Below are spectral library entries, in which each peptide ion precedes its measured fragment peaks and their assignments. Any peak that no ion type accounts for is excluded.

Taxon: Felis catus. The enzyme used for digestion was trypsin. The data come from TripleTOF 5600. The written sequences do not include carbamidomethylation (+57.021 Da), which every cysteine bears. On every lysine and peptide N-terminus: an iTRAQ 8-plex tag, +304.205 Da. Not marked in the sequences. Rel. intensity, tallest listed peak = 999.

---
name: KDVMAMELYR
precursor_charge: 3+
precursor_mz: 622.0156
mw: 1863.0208
masses: [136.0776, 158.0935, 175.1207, 305.2114, 782.3860, 852.5384, 1012.5147, 1082.6321, 1153.6718, 1413.7770]
heights: [999, 297, 673, 496, 257, 710, 514, 209, 243, 205]
assignment: ["Imm-Y", "y1-NH3", "y1", "intact tag", "y6", "b2", "y8", "b4", "b5", "b7"]
Est. probability: 95%

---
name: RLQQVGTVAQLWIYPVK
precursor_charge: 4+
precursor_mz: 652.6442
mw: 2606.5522
masses: [136.0762, 159.0925, 305.2101, 451.3172, 585.3501, 629.4213, 647.4492, 810.4984, 986.6082, 1069.6555, 1087.6416, 1168.7159, 1186.7136, 1257.7393, 1367.7935, 1385.8224, 1498.8832]
heights: [839, 719, 404, 999, 103, 111, 289, 182, 146, 168, 229, 101, 301, 289, 97, 559, 101]
assignment: ["Imm-Y", "Imm-W", "intact tag", "y1", "b8-NH3(2+)", "y3-H2O", "y3", "y4", "b6", "b7-H2O", "b7", "b8-H2O", "b8", "b9", "b10-H2O", "b10", "b11"]
Est. probability: 99%

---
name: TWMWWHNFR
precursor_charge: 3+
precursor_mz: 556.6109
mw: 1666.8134
masses: [104.0534, 110.0733, 159.0934, 175.1213, 252.1113, 305.2126, 322.1864, 324.1464, 406.2639, 436.2221, 510.2263, 564.3450, 573.2891, 574.3204, 592.3381, 695.3920, 723.3928, 742.3502, 759.3694, 945.4409]
heights: [49, 312, 999, 199, 125, 57, 69, 98, 248, 87, 55, 51, 63, 104, 225, 42, 80, 46, 205, 145]
assignment: ["Imm-M", "Imm-H", "Imm-W", "y1", "int HN", "intact tag", "y2", "int WH", "b1", "y3", "int WWH", "a2", "y4", "b2-H2O", "b2", "a3", "b3", "y5-NH3", "y5", "y6"]
Est. probability: 99%

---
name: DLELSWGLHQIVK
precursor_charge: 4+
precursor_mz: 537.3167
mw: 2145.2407
masses: [110.0730, 159.0940, 305.2112, 308.1727, 420.2427, 451.3166, 533.3164, 550.3762, 634.3781, 662.3639, 663.4717, 775.4599]
heights: [435, 360, 302, 80, 999, 645, 343, 179, 108, 381, 160, 85]
assignment: ["Imm-H", "Imm-W", "intact tag", "int GLH", "b1", "y1", "b2", "y2", "a3", "b3", "y3", "b4"]
Est. probability: 99%

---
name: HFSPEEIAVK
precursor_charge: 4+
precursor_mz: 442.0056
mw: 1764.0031
masses: [110.0725, 305.2105, 414.2804, 451.3125, 451.7439, 550.3817, 561.3497, 589.3361, 648.3856, 658.3593, 676.3731, 1003.5085, 1031.5175]
heights: [320, 303, 106, 999, 107, 153, 102, 131, 61, 108, 258, 63, 443]
assignment: ["Imm-H", "intact tag", "a1", "y1", "b5(2+)", "y2", "a2", "b2", "a3", "b3-H2O", "b3", "a6", "b6"]
Est. probability: 99%

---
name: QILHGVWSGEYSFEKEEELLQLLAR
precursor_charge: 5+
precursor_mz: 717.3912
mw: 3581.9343
masses: [110.0728, 136.0768, 175.1213, 305.2109, 359.2396, 433.2729, 472.3308, 546.3610, 583.3654, 600.3788, 659.4296, 713.4594, 796.4957, 826.5587, 853.5243, 924.5869, 952.5540, 952.5839, 955.5819, 1207.7064, 1225.6877, 1282.7191, 1383.7615, 1411.7678, 1643.8390, 1922.0537]
heights: [599, 999, 558, 301, 259, 419, 230, 321, 298, 854, 230, 483, 305, 468, 623, 390, 305, 397, 511, 305, 242, 403, 357, 760, 494, 254]
assignment: ["Imm-H", "Imm-Y", "y1", "intact tag", "y3", "b1", "y4", "b2", "y5-NH3", "y5", "b3", "y6", "b4", "y7", "b5", "a6", "y13-H2O(2+)", "b6", "y8", "b8-H2O", "b8", "b9", "a10", "b10", "b12-H2O", "y13"]
Est. probability: 99%